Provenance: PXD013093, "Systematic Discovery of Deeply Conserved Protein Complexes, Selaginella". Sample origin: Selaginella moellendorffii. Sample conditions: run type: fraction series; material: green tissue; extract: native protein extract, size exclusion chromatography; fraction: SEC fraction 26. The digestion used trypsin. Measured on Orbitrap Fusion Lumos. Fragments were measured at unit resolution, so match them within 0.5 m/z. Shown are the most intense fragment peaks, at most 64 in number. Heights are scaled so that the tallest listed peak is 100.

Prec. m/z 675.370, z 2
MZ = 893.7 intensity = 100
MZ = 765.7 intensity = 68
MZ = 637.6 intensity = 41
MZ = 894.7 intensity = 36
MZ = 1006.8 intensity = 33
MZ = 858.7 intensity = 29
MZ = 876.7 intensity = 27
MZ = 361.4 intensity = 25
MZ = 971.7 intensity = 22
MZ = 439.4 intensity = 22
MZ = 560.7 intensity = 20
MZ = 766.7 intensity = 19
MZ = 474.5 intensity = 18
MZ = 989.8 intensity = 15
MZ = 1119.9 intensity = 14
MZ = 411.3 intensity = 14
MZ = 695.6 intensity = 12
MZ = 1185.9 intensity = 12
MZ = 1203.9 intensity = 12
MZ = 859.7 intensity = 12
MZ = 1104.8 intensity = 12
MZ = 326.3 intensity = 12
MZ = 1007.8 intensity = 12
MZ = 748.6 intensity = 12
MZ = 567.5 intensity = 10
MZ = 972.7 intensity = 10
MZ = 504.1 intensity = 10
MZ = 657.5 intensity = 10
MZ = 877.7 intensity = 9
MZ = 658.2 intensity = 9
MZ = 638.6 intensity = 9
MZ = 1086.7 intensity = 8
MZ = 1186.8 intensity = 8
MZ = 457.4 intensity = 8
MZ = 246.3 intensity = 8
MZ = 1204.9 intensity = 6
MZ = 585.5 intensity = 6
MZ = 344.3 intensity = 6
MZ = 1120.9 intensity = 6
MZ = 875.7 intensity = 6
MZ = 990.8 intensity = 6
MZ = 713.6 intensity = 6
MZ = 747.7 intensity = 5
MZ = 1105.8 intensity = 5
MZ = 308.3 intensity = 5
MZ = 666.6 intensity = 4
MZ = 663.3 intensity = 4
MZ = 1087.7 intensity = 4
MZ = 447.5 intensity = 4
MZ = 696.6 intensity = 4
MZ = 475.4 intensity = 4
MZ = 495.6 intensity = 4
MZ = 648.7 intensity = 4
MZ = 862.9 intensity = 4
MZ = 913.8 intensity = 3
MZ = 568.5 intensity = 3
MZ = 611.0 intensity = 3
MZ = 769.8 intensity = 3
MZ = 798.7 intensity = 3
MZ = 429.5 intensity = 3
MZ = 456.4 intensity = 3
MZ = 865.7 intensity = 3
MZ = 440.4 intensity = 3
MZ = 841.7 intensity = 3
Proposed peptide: ETLLQQYLDVK 99%
Elemental formula: C61H100N14O20
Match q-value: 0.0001
Observed mass: 1348.725 Da
What each peak is:
246.3  y2
326.3  b3-18
361.4  y3
429.5  a4
439.4  b4-18
447.5  y7^2
456.4  y4-18
474.5  y4
475.4  y4 iso1
504.1  y8^2
560.7  y9^2
567.5  b5-18
585.5  b5
637.6  y5
638.6  y5 iso1
666.6  precursor-18^2
695.6  b6-18
713.6  b6
747.7  y6-18
748.6  y6-17
765.7  y6
766.7  y6 iso1
858.7  b7-18
875.7  y7-18
876.7  b7
877.7  b7 iso1
893.7  y7
894.7  y7 iso1
971.7  b8-18
989.8  b8
990.8  b8 iso1
1006.8  y8
1007.8  y8 iso1
1086.7  b9-18
1104.8  b9
1105.8  b9 iso1
1119.9  y9
1120.9  y9 iso1
1185.9  b10-18
1203.9  b10
1204.9  b10 iso1